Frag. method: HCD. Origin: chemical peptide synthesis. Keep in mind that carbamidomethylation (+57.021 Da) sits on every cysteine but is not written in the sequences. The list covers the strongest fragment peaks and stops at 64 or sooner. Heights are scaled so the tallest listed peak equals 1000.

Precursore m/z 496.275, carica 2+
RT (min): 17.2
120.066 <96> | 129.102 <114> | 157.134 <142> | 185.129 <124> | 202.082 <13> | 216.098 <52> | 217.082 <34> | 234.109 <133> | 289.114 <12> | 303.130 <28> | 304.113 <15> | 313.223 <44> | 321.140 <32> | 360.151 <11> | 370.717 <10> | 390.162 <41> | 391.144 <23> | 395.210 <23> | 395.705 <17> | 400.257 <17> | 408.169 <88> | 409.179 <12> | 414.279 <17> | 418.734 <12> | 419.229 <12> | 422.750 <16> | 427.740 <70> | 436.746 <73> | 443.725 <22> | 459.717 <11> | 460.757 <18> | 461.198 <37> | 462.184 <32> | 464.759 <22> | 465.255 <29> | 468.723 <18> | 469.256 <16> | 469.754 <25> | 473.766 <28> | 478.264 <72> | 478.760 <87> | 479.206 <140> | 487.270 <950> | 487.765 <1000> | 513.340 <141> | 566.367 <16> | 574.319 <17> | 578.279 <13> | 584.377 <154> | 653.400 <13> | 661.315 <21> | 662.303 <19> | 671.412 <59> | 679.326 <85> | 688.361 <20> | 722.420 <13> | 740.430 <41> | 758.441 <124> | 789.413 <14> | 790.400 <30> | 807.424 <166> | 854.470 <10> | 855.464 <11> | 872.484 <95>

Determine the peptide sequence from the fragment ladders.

The precursor at m/z 496.275 with charge 2+ has a neutral mass of 990.535 Da.

y ladder, read from the C-terminal end, beginning with water plus a proton (19.018):
y1 120.066: +101.048 = T
y2 234.109: +114.043 = N
y3 321.140: +87.031 = S
y4 408.169: +87.029 = S
y5 479.206: +71.037 = A
y6 578.279: +99.073 = V
y7 679.326: +101.047 = T
y8 807.424: +128.098 = K
Last y -> MH+ (whole peptide): 184.12 = a gap that fits A + L/I (order open)

b ions in order from the N-terminus, measured from a proton (1.007):
b2 185.129: +184.122 = a gap that fits A + L/I (order open)
b3 313.223: +128.094 = K
b5 513.340: +200.117 = a gap that fits L/I + S, or T + V (order open)
b6 584.377: +71.037 = A
b7 671.412: +87.035 = S
b8 758.441: +87.029 = S
b9 872.484: +114.043 = N
From the last b ion to the whole peptide (MH+ - H2O): 101.05 = T

These steps get as far as (184.122 Da)KTVASSNT, leaving the gaps open.

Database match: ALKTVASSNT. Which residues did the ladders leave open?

184.122 Da is AL, whose residues add up to 184.121.
Calculated mass 990.535 Da; observed 990.535 Da.

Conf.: 99%
Fragment ions: 120.066 y1, 157.134 a2, 185.129 b2, 202.082 int(SN), 216.098 y2-18, 217.082 y2-17, 234.109 y2, 289.114 int(SSN), 303.130 y3-18, 304.113 y3-17, 313.223 b3, 321.140 y3, 360.151 int(ASSN), 370.717 b8-18^2+, 390.162 y4-18, 391.144 y4-17, 395.210 y8-18^2+, 395.705 y8-17^2+, 400.257 int(KTVA), 408.169 y4, 427.740 b9-18^2+, 436.746 b9^2+, 460.757 y9^2+, 461.198 y5-18, 462.184 y5-17, 479.206 y5, 487.270 p-18^2+, 487.765 p-17^2+, 513.340 b5, 566.367 b6-18, 578.279 y6, 584.377 b6, 653.400 b7-18, 661.315 y7-18, 662.303 y7-17, 671.412 b7, 679.326 y7, 740.430 b8-18, 758.441 b8, 789.413 y8-18, 790.400 y8-17, 807.424 y8, 854.470 b9-18, 855.464 b9-17, 872.484 b9